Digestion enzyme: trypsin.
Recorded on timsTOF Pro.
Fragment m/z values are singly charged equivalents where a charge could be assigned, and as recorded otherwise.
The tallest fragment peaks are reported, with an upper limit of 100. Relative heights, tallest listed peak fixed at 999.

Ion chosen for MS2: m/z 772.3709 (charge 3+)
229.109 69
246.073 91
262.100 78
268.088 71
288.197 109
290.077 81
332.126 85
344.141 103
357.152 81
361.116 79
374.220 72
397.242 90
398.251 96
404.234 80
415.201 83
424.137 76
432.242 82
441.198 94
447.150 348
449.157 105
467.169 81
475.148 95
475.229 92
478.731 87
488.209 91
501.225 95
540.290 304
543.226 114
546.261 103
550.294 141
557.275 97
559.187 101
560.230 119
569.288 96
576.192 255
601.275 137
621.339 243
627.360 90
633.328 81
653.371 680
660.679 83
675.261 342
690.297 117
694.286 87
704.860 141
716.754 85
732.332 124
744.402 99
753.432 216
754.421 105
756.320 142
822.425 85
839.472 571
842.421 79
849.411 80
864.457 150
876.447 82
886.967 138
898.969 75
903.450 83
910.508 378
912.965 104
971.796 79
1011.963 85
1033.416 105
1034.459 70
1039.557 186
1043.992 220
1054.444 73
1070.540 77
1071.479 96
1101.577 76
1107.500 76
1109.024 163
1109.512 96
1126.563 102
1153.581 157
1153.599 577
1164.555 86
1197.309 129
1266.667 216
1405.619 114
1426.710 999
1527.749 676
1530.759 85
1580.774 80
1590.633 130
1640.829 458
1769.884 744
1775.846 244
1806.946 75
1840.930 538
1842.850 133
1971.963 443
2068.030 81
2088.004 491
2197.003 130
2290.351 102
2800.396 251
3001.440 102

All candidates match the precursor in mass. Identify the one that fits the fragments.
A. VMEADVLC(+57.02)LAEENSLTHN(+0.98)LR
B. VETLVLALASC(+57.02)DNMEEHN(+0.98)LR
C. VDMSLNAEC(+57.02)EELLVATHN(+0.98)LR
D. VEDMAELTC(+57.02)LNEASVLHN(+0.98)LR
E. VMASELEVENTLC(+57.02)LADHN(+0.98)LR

D, peptide VEDMAELTC(+57.02)LNEASVLHN(+0.98)LR. Compare the matched b and y ions: 4 for A, 3 for B, 4 for C, 18 for D and 2 for E.

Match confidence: 95%
Peaks accounted for: 332.126 [internal MAE], 344.141 [b3+], 540.290 [y4+], 653.371 [y5+], 675.261 [b6+], 704.860 [y12-H2O++], 839.472 [y7+], 876.447 [y15-H2O++], 910.508 [y8+], 1039.557 [y9+], 1043.992 [y18++], 1153.599 [y10+], 1266.667 [y11+], 1405.619 [b12+], 1426.710 [y12+], 1527.749 [y13+], 1640.829 [y14+], 1769.884 [y15+], 1775.846 [b16+], 1840.930 [y16+], 1971.963 [y17+]